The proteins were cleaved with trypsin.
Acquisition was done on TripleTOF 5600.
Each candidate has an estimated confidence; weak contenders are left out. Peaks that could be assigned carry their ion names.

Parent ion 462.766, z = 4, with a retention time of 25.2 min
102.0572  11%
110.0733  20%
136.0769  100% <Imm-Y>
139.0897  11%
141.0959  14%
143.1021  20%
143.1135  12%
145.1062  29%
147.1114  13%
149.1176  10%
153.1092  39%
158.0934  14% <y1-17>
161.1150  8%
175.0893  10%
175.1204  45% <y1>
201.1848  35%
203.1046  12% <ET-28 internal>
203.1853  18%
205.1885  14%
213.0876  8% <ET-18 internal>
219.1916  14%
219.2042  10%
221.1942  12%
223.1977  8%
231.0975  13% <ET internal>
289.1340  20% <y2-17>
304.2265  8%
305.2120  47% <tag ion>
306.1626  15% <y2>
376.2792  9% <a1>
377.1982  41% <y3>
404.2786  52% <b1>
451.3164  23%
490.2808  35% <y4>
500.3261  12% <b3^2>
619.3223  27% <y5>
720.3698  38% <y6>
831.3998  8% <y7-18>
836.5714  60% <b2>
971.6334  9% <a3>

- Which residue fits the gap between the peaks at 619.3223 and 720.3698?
  That is a gap of 101.0475, so it matches threonine (T) (residue mass 101.0477).

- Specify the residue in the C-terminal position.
  Residue: arginine (R).

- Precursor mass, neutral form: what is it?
  It is 1847.035 Da, since (m/z − 1.00728) × 4 gives that value.

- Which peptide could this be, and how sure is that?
  1) (itraq8)-VK(itraq8)YETELAMR (near certain, 99%)

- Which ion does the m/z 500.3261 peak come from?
  The peak at m/z 500.3261 is the ion b3^2, which here means the first 3 residues (VKY), charge 2+.

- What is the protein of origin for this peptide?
  IF rod domain-containing protein (KRT18, A0ABI8AM73), residues 166 to 175.

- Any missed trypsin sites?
  The peptide has 1, after K2.